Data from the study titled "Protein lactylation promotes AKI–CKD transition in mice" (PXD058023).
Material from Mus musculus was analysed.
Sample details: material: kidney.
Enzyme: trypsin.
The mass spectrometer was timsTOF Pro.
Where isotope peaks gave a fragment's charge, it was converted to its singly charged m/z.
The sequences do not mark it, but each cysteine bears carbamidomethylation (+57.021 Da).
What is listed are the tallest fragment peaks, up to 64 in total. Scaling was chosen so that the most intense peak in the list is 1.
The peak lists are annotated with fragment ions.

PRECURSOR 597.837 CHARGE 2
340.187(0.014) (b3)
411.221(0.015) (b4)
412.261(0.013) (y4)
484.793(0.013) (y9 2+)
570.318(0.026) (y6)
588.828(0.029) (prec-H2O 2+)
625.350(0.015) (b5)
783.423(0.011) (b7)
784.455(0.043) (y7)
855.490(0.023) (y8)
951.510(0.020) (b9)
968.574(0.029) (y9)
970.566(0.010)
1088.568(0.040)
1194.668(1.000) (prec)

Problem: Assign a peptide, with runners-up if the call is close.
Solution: PELAK[+86.0368]SAPAPK
Assignment confidence: 90%
Competing matches: none close